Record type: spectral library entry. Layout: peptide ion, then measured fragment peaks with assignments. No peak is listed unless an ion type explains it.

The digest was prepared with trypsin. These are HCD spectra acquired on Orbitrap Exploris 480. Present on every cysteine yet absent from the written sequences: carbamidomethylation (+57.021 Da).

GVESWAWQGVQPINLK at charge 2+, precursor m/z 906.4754
[129.102, 756] a2
[147.113, 346] y1
[157.097, 288] b2
[159.092, 432] imm(W)
[201.124, 163] int VE-28
[228.135, 256] int VQ
[229.118, 195] int VE
[325.187, 312] int VQP
[374.239, 277] y3
[584.378, 1000] y5
[695.409, 286] y6-17
[819.430, 156] y14-18(2+)
[868.525, 552] y8
[996.587, 208] y9
[1182.656, 522] y10
[1253.698, 393] y11
Match confidence: near certain

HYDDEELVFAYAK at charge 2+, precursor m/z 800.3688
[120.081, 731] imm(F)
[129.102, 694] y1-18
[130.086, 431] y1-17
[136.076, 1000] imm(Y)
[147.113, 883] y1
[218.150, 487] y2
[273.135, 766] a2
[301.129, 651] b2
[381.213, 413] y3
[452.251, 274] y4
[501.214, 291] b8(2+)
[599.318, 361] y5
[789.268, 351] b6
[902.350, 657] b7
[1001.419, 757] b8
[1219.529, 437] b10
[1299.608, 359] y11
[1462.675, 327] y12
Match confidence: near certain